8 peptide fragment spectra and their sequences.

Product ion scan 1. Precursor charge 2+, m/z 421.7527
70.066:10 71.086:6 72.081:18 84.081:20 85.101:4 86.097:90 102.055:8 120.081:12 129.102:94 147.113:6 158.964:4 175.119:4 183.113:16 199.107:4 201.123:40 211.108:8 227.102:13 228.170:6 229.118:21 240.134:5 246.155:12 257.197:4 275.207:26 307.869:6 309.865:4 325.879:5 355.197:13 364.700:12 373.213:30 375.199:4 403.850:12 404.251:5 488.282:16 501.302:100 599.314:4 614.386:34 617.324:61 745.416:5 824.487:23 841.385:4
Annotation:
70.066,imm. P
72.081,imm. V
84.081,imm. K-NH3
86.097,imm. L/I
102.055,a1
129.102,y1-H2O
147.113,y1
199.107,internal PE-CO
201.123,a2
211.108,b2-H2O
227.102,internal PE
229.118,b2
257.197,y2-H2O
275.207,y2
355.197,internal PEK
404.251,y3
501.302,y4
614.386,y5
Suggested sequence: EVLPEKK
Probability correct: 99%
PTMs: none | Matched intensity: 67% | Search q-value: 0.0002 | Organism: Nitrososphaera viennensis

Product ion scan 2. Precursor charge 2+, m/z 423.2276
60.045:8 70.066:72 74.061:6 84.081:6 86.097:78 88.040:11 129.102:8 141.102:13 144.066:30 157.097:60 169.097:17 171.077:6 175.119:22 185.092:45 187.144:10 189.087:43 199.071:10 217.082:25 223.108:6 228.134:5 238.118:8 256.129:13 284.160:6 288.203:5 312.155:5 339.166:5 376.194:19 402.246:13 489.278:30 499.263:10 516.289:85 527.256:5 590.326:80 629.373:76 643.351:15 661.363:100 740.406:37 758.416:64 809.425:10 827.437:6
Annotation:
74.061,imm. T
86.097,imm. L/I
88.040,a1
175.119,y1
189.087,a2
199.071,b2-H2O
217.082,b2
288.203,y2
312.155,b3-H2O
402.246,y3
499.263,y4-NH3
516.289,y4
629.373,y5
Suggested sequence: DTLNNIR
Probability correct: 99%
PTMs: none | Matched intensity: 36% | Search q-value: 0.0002 | Organism: Nitrososphaera viennensis

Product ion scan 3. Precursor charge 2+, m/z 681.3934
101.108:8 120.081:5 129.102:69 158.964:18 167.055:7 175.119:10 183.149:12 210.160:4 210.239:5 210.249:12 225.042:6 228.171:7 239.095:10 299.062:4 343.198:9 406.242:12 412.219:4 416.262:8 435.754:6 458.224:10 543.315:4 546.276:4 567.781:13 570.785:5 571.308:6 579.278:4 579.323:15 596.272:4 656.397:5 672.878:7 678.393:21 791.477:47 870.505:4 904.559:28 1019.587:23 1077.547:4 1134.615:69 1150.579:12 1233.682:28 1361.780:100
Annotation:
101.108,a1
175.119,y1
210.160,b2-H2O
228.171,b2
343.198,b3
416.262,y3
458.224,b4
543.315,a5
571.308,b5
579.323,y4
672.878,p-NH3^2
678.393,y5
791.477,y6
904.559,y7
1019.587,y8
1134.615,y9
1233.682,y10
1361.780,p
Suggested sequence: KVDDILVYLQR
Probability correct: 99%
PTMs: none | Matched intensity: 64% | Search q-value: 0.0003 | Organism: Nitrososphaera viennensis

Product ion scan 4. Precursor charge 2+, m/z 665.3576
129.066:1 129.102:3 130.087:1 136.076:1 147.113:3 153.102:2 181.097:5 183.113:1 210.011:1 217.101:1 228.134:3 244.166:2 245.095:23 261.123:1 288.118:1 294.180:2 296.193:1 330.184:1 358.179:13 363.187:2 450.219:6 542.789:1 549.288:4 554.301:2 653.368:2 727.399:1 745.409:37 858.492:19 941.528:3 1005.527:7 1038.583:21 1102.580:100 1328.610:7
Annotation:
129.066,b2
129.102,y1-H2O
130.087,y1-NH3
147.113,y1
217.101,internal PM[Oxidation]-CO
228.134,b3
245.095,internal PM[Oxidation]
358.179,internal PM[Oxidation]L
363.187,y3
450.219,y4
542.789,y10-H2O^2
549.288,y5
554.301,internal PM[Oxidation]LPV
653.368,internal PM[Oxidation]LPVV
727.399,y7-H2O
745.409,y7
858.492,y8
941.528,y9-CH4SO
1005.527,y9
1038.583,y10-CH4SO
1102.580,y10
Suggested sequence: AGVPM[Oxidation]LPVVSSEK
Probability correct: 99%
PTMs: oxidation on M5 | Matched intensity: 91% | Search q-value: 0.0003 | Organism: Nitrososphaera viennensis

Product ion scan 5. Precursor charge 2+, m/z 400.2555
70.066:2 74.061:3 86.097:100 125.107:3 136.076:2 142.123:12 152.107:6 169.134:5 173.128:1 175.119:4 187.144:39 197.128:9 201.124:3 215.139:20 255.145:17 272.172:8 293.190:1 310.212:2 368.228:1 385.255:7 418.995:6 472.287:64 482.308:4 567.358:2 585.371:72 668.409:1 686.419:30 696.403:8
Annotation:
70.066,imm. P
74.061,imm. T
86.097,imm. L/I
173.128,internal IS-CO
175.119,y1
187.144,a2
197.128,b2-H2O
201.124,internal IS
215.139,b2
255.145,y2-NH3
272.172,y2
293.190,y5^2
310.212,b3-H2O
368.228,y3-NH3
385.255,y3
472.287,y4
567.358,y5-H2O
585.371,y5
668.409,y6-H2O
686.419,y6
Suggested sequence: LTISLPR
Probability correct: 99%
PTMs: none | Matched intensity: 89% | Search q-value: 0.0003 | Organism: Nitrososphaera viennensis

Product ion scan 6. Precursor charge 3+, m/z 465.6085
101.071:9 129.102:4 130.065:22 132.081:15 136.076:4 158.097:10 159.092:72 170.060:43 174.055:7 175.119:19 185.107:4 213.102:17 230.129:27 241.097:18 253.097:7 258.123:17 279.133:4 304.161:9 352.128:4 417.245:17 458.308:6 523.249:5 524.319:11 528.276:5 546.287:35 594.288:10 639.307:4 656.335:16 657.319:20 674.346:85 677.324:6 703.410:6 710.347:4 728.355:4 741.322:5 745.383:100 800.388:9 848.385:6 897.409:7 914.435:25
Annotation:
175.119,y1
458.308,y4
524.319,b5
703.410,y7
Suggested sequence: KNAPLPASSAGLLR
Probability correct: 90%
PTMs: none | Matched intensity: 6% | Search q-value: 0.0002 | Organism: Nitrososphaera viennensis

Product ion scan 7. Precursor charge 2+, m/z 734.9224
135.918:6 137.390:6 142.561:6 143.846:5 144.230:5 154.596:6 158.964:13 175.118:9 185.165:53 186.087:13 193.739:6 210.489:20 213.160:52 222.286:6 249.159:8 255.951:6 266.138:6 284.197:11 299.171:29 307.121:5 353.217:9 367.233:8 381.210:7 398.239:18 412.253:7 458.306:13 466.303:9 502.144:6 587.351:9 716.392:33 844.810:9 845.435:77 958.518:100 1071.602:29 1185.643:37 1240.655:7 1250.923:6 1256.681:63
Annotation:
175.118,y1
185.165,a2
186.087,internal AN
213.160,b2
284.197,b3
299.171,internal LAN
381.210,b4-NH3
398.239,b4
412.253,internal LANL
458.306,y4
587.351,y5
716.392,y6
845.435,y7
958.518,y8
1071.602,y9
1185.643,y10
1256.681,y11
Suggested sequence: VLANLLEEEGLIR
Probability correct: 99%
PTMs: none | Matched intensity: 78% | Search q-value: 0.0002 | Organism: Nitrososphaera viennensis

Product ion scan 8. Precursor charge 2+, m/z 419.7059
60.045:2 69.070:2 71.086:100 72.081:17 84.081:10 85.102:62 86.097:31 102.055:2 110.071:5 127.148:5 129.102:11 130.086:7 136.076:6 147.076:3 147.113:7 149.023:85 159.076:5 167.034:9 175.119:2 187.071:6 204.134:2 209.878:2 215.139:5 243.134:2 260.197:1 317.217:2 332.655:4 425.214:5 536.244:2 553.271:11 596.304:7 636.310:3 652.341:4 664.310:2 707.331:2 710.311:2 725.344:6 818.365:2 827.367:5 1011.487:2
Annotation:
60.045,imm. S
72.081,imm. V
136.076,imm. Y
159.076,a2
175.119,y1
187.071,b2
425.214,y3
536.244,y4-NH3
553.271,y4
652.341,y5
Suggested sequence: DAVQSYR
Probability correct: 90%
PTMs: none | Matched intensity: 13% | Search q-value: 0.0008 | Organism: Nitrososphaera viennensis

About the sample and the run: The analysed material came from Nitrososphaera viennensis EN76. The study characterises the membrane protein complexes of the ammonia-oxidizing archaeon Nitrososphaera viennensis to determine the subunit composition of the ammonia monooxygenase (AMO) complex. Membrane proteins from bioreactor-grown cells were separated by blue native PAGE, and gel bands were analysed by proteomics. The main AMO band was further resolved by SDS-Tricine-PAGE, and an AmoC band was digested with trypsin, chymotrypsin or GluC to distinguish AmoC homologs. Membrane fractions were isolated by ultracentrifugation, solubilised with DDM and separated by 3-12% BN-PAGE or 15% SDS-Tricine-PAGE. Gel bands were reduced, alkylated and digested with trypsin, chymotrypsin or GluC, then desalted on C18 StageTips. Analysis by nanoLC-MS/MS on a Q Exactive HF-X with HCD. Protein cleavage by trypsin. Fragment m/z values are singly charged equivalents where a charge could be assigned, and as recorded otherwise.